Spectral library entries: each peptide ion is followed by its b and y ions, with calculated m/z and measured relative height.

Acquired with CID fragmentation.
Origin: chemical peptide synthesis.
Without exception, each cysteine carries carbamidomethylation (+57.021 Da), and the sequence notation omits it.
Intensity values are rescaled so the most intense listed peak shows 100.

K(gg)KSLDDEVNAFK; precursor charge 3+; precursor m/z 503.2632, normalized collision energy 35
147.113 = 2 (y1), 183.113 = 1 (y3 2+), 186.124 = 1 (b2 2+), 286.182 = 4 (b4 2+), 289.668 = 5 (y5 2+), 294.181 = 7 (y2)
343.695 = 19 (b5 2+), 354.190 = 2 (y6 2+), 365.218 = 7 (y3), 371.240 = 3 (b2), 401.209 = 27 (b6 2+), 411.703 = 8 (y7 2+)
458.272 = 5 (b3), 465.730 = 100 (b7 2+), 469.217 = 5 (y8 2+), 479.261 = 55 (y4), 515.264 = 10 (b8 2+), 525.759 = 2 (y9 2+)
569.275 = 2 (y10 2+), 571.356 = 8 (b4), 572.286 = 10 (b9 2+), 578.330 = 45 (y5), 607.804 = 11 (b10 2+), 633.322 = 8 (y11 2+)
681.338 = 10 (b11 2+), 686.383 = 13 (b5), 707.372 = 17 (y6), 801.410 = 5 (b6), 822.399 = 13 (y7), 930.453 = 5 (b7)
937.426 = 3 (y8)

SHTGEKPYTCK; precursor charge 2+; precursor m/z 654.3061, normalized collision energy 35
225.098 = 52 (b2), 307.143 = 12 (y2), 326.146 = 19 (b3), 408.191 = 12 (y3), 512.210 = 44 (b5), 542.261 = 31 (y9 2+)
571.254 = 4 (y4), 581.253 = 29 (b10 2+), 610.790 = 17 (y10 2+), 640.305 = 25 (b6), 668.307 = 52 (y5), 796.402 = 31 (y6)
900.421 = 10 (b8), 925.445 = 8 (y7), 982.466 = 96 (y8), 1001.469 = 15 (b9), 1083.514 = 100 (y9), 1161.499 = 10 (b10)

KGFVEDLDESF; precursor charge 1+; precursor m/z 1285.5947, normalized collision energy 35
432.261 = 5 (b4), 561.303 = 18 (b5), 610.272 = 1 (y5), 676.330 = 46 (b6), 725.299 = 2 (y6), 789.414 = 39 (b7)
854.341 = 2 (y7), 904.441 = 100 (b8), 953.410 = 3 (y8), 1033.484 = 84 (b9), 1100.478 = 2 (y9), 1120.516 = 77 (b10)
1157.500 = 6 (y10)

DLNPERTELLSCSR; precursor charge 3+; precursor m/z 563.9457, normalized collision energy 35
175.119 = 2 (y1), 229.118 = 11 (b2), 255.110 = 2 (y4 2+), 262.151 = 2 (y2), 311.652 = 6 (y5 2+), 343.161 = 12 (b3)
368.195 = 4 (y6 2+), 413.706 = 1 (b7 2+), 422.182 = 12 (y3), 432.716 = 1 (y7 2+), 478.228 = 12 (b8 2+), 483.240 = 2 (y8 2+)
509.214 = 39 (y4), 534.770 = 22 (b9 2+), 569.257 = 2 (b5), 591.312 = 32 (b10 2+), 622.298 = 24 (y5), 625.812 = 7 (y10 2+)
634.828 = 16 (b11 2+), 674.338 = 100 (y11 2+), 714.843 = 6 (b12 2+), 725.358 = 2 (b6), 731.359 = 65 (y12 2+), 735.382 = 13 (y6)
758.359 = 3 (b13 2+), 955.448 = 7 (b8), 1068.532 = 5 (b9)